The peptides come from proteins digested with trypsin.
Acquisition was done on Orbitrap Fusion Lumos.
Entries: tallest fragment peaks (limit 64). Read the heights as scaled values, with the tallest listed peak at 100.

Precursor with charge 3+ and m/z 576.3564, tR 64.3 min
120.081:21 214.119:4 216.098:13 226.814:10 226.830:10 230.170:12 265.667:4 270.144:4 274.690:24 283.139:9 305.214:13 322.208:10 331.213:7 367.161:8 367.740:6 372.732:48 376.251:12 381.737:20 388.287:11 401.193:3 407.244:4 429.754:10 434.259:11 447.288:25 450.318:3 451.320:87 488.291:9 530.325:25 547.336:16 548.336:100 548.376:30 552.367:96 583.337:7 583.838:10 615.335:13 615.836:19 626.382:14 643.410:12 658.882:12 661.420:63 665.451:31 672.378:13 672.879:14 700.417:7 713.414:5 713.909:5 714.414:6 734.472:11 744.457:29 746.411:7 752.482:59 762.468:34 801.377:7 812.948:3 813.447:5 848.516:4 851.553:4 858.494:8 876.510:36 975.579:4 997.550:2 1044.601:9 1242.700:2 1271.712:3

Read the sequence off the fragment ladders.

Neutral precursor mass: 1726.047 Da, from m/z 576.3564 at charge 3+.

y series, C-terminal end first, starting from the mass of water plus a proton (19.018):
y1 451.320: +432.302 = K(+304.21)
y2 552.367: +101.047 = T
y3 665.451: +113.084 = L/I
y4 752.482: +87.031 = S
y5 851.553: +99.071 = V
MH+ exceeds the last y ion by 875.50, corresponding to a gap, not read here

In the b series, reading runs from the N-terminus and begins at a proton (1.007):
b1 376.251: +375.244 = A with the terminal +304.21
b2 447.288: +71.037 = A
b3 548.336: +101.048 = T
b4 661.420: +113.084 = L/I
b5 762.468: +101.048 = T
b6 876.510: +114.042 = N
b7 975.579: +99.069 = V

The matching peptide is (tmtpro)-AATITNVSLTK(tmtpro); 1726.049 Da is its calculated mass. The ladders do not distinguish L from I.

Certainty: secure
What each peak is: int. NV = 214.119, int. TN = 216.098, intact tag = 305.214, y4-H2O^2+ = 367.740, b1 = 376.251, b2 = 447.288, y1 = 451.320, b3-H2O = 530.325, b3 = 548.336, y2 = 552.367, b4-H2O = 643.410, b4 = 661.420, y3 = 665.451, y4-H2O = 734.472, b5-H2O = 744.457, y4 = 752.482, b5 = 762.468, a6 = 848.516, y5 = 851.553, b6-H2O = 858.494, b6 = 876.510, b7 = 975.579, b8-H2O = 1044.601